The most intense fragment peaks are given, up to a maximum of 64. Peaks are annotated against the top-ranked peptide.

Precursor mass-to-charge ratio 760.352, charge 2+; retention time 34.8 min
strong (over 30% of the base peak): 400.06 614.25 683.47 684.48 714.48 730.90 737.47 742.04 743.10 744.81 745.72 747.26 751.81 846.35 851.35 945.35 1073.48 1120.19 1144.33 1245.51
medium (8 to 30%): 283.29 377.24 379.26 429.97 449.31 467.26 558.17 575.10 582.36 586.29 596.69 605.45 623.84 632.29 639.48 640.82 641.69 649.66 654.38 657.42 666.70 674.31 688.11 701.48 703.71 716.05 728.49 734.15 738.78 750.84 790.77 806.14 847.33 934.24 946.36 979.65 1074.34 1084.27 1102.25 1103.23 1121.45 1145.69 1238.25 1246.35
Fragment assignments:
- y(4), 582.36
- y(6) +YT, 846.35
- y(7) +V, 945.35
- y(9) +GA, 1073.48
- y(10) +A, 1144.33
- y(11) +T, 1245.51
- b(6), 575.10
- b(7) +V, 674.31
- b(4)-17, 429.97
- b(6)-17, 558.17
- b(10)-17, 1084.27
- y(6) M+1, 847.33
- y(7) M+1, 946.36
- y(9) M+1, 1074.34
- y(11) M+1, 1246.35
Best candidate: NC[+57.0215]TAGAVYTYHEK[+6.0201]
How sure: 99%
Competing matches: none found
Modifications: carbamidomethylation on C2 and a heavy SILAC label on K13 | Chemical formula: C59[13C]6H96N18O22S | Monoisotopic mass: 1518.6869 Da | Explained intensity: 29% | Bond coverage: 6 of 12 | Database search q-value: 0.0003 | From protein: Nitric oxide synthase-interacting protein (Nosip, Q9D6T0) | Position in protein: 7-19 | Protein's organism: Mus musculus | Neutral mass: 1518.689 Da

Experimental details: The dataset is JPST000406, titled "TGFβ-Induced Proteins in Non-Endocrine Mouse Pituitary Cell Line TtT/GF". The sample was sourced from Mus musculus. Sample details: strain: TtT/GF; material: cultured cells; silac mix: vehicle (light) and SB431542 TGFβ receptor I inhibitor (heavy); fraction: fraction 14. Proteins were subjected to digestion with trypsin. The instrument was LTQ Orbitrap. Low-resolution MS/MS; allow 0.5 m/z on fragment masses.